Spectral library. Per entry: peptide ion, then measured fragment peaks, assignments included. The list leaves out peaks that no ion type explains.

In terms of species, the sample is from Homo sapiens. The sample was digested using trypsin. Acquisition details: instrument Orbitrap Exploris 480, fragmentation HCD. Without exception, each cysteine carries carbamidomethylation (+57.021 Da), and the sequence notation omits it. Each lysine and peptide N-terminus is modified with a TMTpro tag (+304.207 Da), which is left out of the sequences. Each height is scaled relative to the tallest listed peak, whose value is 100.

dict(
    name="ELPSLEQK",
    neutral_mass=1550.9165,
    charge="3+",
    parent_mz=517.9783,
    masses=np.array([157.10, 167.08, 173.13, 183.11, 185.09, 201.12, 215.14, 226.16, 240.10, 243.13, 258.11, 280.17, 281.68, 298.18, 305.21, 406.26, 434.26, 451.32, 529.33, 547.34, 561.37, 562.35, 579.38, 644.39, 690.41, 691.40, 703.43, 708.42, 713.41, 731.42, 816.51, 826.50, 844.51, 908.53, 973.55]),
    heights=np.array([4, 15, 2, 2, 5, 2, 6, 4, 8, 6, 2, 3, 8, 2, 33, 8, 65, 69, 4, 100, 6, 27, 34, 7, 11, 2, 13, 20, 62, 66, 8, 5, 11, 3, 2]),
    assignment=["internal-PS-CO", "internal-PS-H2O", "internal-SL-CO", "internal-SL-H2O", "internal-PS", "internal-SL", "internal-LE-CO", "y1 2+", "internal-EQ-H2O", "internal-LE", "internal-EQ", "internal-LPS-H2O", "y2-NH3 2+", "internal-LPS", "whole tag", "a1", "b1", "y1", "b2-H2O", "b2", "y2-H2O", "y2-NH3", "y2", "b3", "y3-H2O", "y3-NH3", "a4", "y3", "b4-H2O", "b4", "a5", "b5-H2O", "b5", "y5", "b6"]
)
Conf.: 0.99

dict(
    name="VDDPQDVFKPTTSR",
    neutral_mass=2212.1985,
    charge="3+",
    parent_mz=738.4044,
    masses=np.array([120.08, 158.09, 175.12, 226.12, 262.15, 305.21, 341.15, 376.29, 404.28, 519.31, 544.27, 561.30, 570.84, 620.37, 634.34, 669.37, 677.88, 731.39, 790.44, 826.96, 847.95, 859.44, 905.47, 974.47, 993.60, 1140.67, 1239.74, 1354.77, 1579.87]),
    heights=np.array([16, 5, 29, 10, 6, 38, 9, 6, 16, 18, 4, 39, 5, 26, 99, 3, 4, 4, 100, 5, 10, 3, 5, 19, 6, 14, 10, 9, 10]),
    assignment=["F immonium", "y1-NH3", "y1", "internal-PQ", "y2", "whole tag", "internal-DPQ", "a1", "b1", "b2", "y5-NH3", "y5", "y7 2+", "y8 2+", "b3", "y9-NH3 2+", "y9 2+", "b4", "y11 2+", "b9 2+", "y12 2+", "b5", "y13 2+", "b6", "y6", "y7", "y8", "y9", "y11"]
)
Conf.: 0.99